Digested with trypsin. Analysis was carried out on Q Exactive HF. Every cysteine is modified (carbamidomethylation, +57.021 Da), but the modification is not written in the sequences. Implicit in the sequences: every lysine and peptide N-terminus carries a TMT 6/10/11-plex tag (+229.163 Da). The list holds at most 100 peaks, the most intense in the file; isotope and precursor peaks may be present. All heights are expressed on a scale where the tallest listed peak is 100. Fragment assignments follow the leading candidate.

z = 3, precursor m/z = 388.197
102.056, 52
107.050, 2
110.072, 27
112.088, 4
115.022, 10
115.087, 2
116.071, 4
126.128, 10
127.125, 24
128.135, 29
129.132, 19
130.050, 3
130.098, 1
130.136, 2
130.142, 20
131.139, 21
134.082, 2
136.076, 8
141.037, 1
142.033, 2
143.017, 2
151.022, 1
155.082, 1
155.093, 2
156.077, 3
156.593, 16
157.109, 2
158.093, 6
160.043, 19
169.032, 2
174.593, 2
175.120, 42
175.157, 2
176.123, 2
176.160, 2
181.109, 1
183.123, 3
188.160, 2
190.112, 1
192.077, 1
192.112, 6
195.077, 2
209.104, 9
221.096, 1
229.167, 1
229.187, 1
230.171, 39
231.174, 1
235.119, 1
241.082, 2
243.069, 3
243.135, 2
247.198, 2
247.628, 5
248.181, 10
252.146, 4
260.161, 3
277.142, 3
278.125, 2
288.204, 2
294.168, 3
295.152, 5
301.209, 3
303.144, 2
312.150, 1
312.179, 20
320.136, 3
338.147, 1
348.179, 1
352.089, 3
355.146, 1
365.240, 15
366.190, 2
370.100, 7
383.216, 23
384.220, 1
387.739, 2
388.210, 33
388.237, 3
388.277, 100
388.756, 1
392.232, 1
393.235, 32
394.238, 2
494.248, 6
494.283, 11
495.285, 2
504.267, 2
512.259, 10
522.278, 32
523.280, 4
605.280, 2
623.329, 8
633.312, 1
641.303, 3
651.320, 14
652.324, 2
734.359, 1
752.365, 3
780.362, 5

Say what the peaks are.
102.056 (imm(E)), 110.072 (imm(H)), 112.088 (imm(R-17)), 126.128 (reporter), 127.125 (reporter), 128.135 (reporter), 129.132 (reporter), 130.136 (reporter), 130.142 (reporter), 131.139 (reporter), 136.076 (imm(Y)), 156.593 (y2^2), 157.109 (y1-18), 158.093 (y1-17), 175.120 (y1), 176.123 (y1 isotope), 181.109 (internal AH-28), 192.112 (y3^2), 209.104 (internal AH), 230.171 (tag ion), 231.174 (tag ion isotope), 247.628 (y4-18^2), 294.168 (y2-18), 295.152 (y2-17), 312.150 (y5-18^2), 312.179 (y2), 320.136 (internal EAH-18), 338.147 (internal EAH), 365.240 (a1), 366.190 (y3-17), 383.216 (y3), 384.220 (y3 isotope), 393.235 (b1), 394.238 (b1 isotope), 494.248 (y4-18), 494.283 (a2), 495.285 (a2 isotope), 504.267 (b2-18), 512.259 (y4), 522.278 (b2), 523.280 (b2 isotope), 623.329 (a3), 633.312 (b3-18), 641.303 (y5), 651.320 (b3), 652.324 (b3 isotope), 752.365 (a4), 780.362 (b4)

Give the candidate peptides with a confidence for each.
YEEEAHR
Match confidence: 99%
Alternatives: none found

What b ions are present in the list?
b1, b2, b3 and b4.

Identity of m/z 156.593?
The peak at m/z 156.593 is assigned to y2^2, which represents the last 2 residues (HR), charge 2+.

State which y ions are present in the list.
y1, y2, y3, y4 and y5.

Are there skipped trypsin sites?
Missed sites: 0.